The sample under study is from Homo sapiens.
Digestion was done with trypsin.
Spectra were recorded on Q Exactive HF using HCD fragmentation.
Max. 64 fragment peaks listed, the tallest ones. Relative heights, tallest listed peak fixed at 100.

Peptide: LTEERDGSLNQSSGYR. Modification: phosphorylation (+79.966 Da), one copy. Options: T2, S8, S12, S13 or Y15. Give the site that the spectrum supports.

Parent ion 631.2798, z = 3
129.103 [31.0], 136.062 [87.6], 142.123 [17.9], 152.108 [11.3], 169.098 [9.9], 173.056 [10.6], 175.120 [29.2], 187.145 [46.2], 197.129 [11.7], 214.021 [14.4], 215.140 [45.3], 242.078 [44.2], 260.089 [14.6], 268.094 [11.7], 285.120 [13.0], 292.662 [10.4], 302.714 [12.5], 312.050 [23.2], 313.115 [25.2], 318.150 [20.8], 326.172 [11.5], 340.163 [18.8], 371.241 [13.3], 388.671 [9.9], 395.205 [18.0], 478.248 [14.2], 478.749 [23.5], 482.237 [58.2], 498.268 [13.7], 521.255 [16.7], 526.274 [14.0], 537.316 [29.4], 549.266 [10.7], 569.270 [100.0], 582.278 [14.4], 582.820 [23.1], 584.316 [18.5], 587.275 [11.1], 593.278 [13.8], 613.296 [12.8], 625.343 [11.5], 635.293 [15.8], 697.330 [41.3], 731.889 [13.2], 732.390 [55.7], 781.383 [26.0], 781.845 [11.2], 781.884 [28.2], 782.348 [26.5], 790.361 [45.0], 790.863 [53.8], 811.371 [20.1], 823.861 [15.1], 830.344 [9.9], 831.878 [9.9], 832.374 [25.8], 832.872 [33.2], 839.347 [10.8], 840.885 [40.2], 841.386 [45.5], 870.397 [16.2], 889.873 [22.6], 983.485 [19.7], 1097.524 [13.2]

The site is S8: LTEERDGS(+79.97)LNQSSGYR. Placement on S8 fits y5 at 569.270, y6 at 697.330 and y7 at 811.371; placement on S12 does not. y4 at 482.237, y5 at 569.270 and y6 at 697.330 will fit S8 but will not fit S13. Putting the modification on S8 matches b2 at 215.140 and y14++ at 839.347; putting it on T2 does not.

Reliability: secure, 99%
Explained peaks:
y1: 175.120
a2: 187.145
b2-H2O: 197.129
b2: 215.140
b3-H2O: 326.172
y6-H2O++: 340.163
y3: 395.205
y4: 482.237
b10-H3PO4++: 549.266
y5: 569.270
b11-H3PO4++: 613.296
y6: 697.330
y14-H3PO4++: 790.361
y14-H3PO4++ isotope: 790.863
y7: 811.371
y14-H2O++: 830.344
y14++: 839.347
y15-H3PO4++: 840.885
y15-H3PO4++ isotope: 841.386
b8-H3PO4: 870.397
y15++: 889.873
b9-H3PO4: 983.485
b10-H3PO4: 1097.524